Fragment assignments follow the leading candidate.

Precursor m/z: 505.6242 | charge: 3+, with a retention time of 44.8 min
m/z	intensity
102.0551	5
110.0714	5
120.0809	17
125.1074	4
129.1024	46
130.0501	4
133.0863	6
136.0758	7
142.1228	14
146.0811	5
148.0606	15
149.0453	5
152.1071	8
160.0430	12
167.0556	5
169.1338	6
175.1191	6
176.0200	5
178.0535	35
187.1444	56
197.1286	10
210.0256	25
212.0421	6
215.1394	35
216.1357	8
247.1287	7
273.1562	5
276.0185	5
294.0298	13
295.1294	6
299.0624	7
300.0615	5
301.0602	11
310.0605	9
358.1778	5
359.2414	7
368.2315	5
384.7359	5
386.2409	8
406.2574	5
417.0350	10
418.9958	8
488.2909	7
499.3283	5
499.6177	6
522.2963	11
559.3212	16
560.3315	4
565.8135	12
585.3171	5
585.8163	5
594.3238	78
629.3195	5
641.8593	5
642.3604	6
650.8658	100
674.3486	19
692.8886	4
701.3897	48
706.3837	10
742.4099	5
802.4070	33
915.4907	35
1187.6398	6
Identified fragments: y_1 175.12, y_3 359.24, y_5 559.32, y_6 674.35, y_7 802.41, y_8 915.49, y_9(2+) 522.30, y_10(2+) 565.81, y_11 1187.64, y_11(2+) 594.32, y_12(2+) 650.87, y_13(2+) 701.39, b_2 215.14, y_11-H2O(2+) 585.32, y_11-NH3(2+) 585.82, y_12-H2O(2+) 641.86, b_2-H2O 197.13, a_2 187.14, parent-H2O(3+) 499.62, int(SK) 216.14, int(GSK) 273.16, int(IGSK) 386.24, immonium E 102.06, y_12-H2O(2+) iso1 642.36
Suggested sequence: LTIGSKLQDAEIAR (confidence 0.99)
Modified residues: none | Chemical formula: C65H115N19O22 | Calculated mass: 1513.8464 Da | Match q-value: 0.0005 | Protein's organism: Homo sapiens | Residues whose order the peaks leave open: A10-E11, I12-A13

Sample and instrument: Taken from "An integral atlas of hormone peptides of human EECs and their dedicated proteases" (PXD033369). The origin of the sample is Homo sapiens. Sample details: genotype: wild type. Measurement was carried out with no protease digestion. The peptides were measured on Orbitrap Exploris 480.